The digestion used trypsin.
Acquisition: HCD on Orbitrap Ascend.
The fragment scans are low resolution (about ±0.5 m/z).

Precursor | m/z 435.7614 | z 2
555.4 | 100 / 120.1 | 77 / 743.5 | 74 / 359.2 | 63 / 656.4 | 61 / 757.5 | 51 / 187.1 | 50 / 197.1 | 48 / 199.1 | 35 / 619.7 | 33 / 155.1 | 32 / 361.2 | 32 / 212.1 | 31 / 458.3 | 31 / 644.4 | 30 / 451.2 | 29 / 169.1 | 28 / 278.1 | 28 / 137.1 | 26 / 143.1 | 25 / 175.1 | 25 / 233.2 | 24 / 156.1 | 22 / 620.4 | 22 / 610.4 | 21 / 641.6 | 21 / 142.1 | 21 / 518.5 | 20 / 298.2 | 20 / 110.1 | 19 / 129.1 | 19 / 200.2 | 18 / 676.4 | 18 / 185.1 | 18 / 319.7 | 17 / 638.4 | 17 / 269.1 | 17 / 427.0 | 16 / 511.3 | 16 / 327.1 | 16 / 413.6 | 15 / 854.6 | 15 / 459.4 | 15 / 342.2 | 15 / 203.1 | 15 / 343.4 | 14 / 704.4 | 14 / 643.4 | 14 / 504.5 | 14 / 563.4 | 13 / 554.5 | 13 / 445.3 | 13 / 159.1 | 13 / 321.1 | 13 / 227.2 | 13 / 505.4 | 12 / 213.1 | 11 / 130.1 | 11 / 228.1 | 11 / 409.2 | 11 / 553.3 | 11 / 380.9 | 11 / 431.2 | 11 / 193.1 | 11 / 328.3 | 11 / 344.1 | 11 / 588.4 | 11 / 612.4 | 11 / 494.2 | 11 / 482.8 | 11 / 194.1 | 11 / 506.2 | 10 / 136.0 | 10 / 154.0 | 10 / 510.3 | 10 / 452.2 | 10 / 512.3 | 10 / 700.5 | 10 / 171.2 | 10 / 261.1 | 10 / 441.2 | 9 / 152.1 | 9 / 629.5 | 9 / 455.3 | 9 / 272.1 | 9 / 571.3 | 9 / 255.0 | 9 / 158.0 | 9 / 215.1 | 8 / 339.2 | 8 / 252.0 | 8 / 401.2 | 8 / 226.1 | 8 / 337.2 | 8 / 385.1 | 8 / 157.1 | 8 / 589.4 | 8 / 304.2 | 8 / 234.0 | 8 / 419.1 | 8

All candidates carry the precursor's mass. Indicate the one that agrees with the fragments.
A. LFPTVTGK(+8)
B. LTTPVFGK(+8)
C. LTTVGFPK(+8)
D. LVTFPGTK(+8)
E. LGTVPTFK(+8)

(B)

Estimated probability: 99%
Matched peaks:
- F immonium, 120.1
- y1-H2O, 137.1
- y1, 155.1
- a2, 187.1
- b2-H2O, 197.1
- y2, 212.1
- b2, 215.1
- b3-H2O, 298.2
- y3-NH3, 342.2
- y3, 359.2
- prec-H2O++, 427.0
- y4, 458.3
- y5, 555.4
- y6-H2O, 638.4
- y6, 656.4
- y7, 757.5